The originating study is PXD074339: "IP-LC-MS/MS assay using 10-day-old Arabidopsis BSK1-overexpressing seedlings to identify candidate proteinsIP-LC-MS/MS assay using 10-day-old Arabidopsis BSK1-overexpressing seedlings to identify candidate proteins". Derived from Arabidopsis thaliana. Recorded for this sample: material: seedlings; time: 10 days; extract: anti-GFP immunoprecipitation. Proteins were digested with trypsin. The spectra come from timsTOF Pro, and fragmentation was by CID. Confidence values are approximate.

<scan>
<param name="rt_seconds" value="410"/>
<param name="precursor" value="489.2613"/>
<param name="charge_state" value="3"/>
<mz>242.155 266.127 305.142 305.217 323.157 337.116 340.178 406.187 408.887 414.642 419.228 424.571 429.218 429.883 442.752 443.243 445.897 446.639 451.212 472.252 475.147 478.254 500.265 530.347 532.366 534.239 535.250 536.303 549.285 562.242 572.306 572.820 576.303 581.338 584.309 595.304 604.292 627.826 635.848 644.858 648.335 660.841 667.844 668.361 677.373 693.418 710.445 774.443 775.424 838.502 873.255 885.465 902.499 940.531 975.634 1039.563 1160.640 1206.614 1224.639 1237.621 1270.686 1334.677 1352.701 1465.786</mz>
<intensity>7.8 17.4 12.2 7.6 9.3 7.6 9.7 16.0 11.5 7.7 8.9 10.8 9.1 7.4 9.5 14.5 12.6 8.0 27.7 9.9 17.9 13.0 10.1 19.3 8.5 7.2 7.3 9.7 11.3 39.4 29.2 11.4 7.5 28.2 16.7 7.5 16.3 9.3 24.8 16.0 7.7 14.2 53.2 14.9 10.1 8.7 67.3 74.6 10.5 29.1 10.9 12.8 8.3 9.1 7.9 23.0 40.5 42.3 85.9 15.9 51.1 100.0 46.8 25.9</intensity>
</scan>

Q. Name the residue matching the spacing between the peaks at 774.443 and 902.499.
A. Subtraction gives 128.056, which matches the residue mass of glutamine (Q) (128.059).

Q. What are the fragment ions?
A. {"y4": 530.347, "y5 +M[Oxidation]": 677.373, "y6 +P": 774.443, "y7 +Q": 902.499, "y8 +H": 1039.563, "y9^2 +Q": 584.309, "y10 +G": 1224.639, "y10^3": 408.887, "y11 +Q": 1352.701, "b2 +LQ": 242.155, "y7-CH4SO": 838.502, "y7-NH3": 885.465, "y7-NH3^2": 443.243, "y10-CH4SO": 1160.640, "parent": 1465.786, "internal QGQH": 451.212}

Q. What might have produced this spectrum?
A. LQGQHQPM[Oxidation]QVRK
Confidence: 99%